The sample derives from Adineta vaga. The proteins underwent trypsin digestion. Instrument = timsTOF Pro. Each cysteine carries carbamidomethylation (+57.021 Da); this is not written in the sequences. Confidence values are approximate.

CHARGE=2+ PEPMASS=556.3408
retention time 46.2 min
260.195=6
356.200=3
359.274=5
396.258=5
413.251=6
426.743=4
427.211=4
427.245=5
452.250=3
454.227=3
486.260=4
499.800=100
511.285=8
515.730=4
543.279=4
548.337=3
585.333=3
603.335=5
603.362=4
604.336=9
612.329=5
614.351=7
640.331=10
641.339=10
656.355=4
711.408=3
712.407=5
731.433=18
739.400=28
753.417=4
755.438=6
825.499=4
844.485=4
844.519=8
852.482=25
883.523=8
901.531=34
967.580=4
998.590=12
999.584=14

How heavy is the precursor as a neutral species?
1110.667 Da, obtained as 2 × (m/z − 1.00728).

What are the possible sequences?
- LPGLKDEVLK (99%)

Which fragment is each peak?
260.195 -> y2, 603.335 -> y5, 731.433 -> y6, 844.519 -> y7, 901.531 -> y8, 998.590 -> y9, 499.800 -> y9++, 753.417 -> b7, 852.482 -> b8, 426.743 -> b8++, 585.333 -> y5-H2O, 883.523 -> y8-H2O, 396.258 -> internal PGLK, 486.260 -> internal LKDE, 511.285 -> internal PGLKD, 640.331 -> internal PGLKDE

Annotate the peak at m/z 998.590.
The peak at m/z 998.590 comes from y9, that is, the last 9 residues (PGLKDEVLK), charge 1+.

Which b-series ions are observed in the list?
b7 and b8.

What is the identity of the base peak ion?
At m/z 499.800 the ion is y9++, which denotes the last 9 residues (PGLKDEVLK), charge 2+.

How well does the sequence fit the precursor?
The computed m/z is 556.3397; the error is therefore +2.0 ppm.